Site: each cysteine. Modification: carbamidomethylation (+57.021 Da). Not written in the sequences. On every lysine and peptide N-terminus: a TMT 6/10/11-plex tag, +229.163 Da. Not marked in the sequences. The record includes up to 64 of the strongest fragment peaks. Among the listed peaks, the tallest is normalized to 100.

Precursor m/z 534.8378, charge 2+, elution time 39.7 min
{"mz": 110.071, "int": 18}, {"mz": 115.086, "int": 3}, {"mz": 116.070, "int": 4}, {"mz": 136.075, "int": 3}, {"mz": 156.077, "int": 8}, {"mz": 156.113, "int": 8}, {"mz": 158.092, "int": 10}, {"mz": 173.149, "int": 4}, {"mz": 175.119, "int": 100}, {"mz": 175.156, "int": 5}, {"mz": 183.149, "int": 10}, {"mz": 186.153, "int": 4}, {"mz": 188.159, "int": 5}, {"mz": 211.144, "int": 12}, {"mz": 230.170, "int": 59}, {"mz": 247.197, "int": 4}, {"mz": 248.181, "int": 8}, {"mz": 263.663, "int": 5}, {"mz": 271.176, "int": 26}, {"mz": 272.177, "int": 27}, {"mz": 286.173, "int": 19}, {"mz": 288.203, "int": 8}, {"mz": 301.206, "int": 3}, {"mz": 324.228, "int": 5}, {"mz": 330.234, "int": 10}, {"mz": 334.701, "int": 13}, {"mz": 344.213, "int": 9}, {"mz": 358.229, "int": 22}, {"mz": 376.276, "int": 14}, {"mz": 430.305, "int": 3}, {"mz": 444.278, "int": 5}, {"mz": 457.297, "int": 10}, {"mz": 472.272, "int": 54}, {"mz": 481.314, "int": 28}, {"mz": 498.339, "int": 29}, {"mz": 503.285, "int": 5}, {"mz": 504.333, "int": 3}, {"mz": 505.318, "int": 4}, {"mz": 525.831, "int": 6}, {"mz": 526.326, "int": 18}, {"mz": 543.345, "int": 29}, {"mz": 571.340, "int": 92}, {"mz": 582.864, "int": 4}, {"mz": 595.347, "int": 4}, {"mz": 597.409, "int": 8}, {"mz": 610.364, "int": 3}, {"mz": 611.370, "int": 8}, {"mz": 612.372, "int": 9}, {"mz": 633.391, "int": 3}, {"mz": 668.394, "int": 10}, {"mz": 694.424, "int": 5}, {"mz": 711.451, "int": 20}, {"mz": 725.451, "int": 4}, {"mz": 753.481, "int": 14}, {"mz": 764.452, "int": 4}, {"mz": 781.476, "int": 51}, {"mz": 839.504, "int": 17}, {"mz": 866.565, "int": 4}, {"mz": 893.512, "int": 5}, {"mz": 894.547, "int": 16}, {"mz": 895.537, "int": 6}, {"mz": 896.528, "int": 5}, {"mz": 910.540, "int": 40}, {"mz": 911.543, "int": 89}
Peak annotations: 175.12: y1 | 571.34: b3 | 230.17: tag ion | 472.27: b2 | 781.48: b5 | 498.34: y4 | 543.35: a3 | 481.31: y4-NH3 | 271.18: y2-NH3 | 358.23: b1 | 711.45: y6 | 526.33: parent-NH3++ | 753.48: a5 | 211.14: internal PI | 158.09: y1-NH3 | 183.15: internal PI-CO | 668.39: b4 | 330.23: a1 | 597.41: y5 | 288.20: y2 | 525.83: parent-H2O++ | 324.23: internal PII | 694.42: y6-NH3 | 444.28: a2 | 764.45: b5-NH3
Match: QNVPIIR
Match confidence: very strong
Also possible: none
Mods: only the fixed ones
Calculated monoisotopic mass: 1067.6654 Da
Mass error: -4.1 ppm
Measured neutral mass: 1067.661 Da

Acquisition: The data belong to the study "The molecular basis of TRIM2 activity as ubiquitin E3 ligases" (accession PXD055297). The study covers Homo sapiens and Mus musculus. Recorded for this sample: method: TMT isobaric labelling, high pH reversed-phase fractionation, nanoLC-MS/MS DDA; fraction: fraction 10. Peptides were generated by digestion with trypsin. Fragmentation mode: HCD.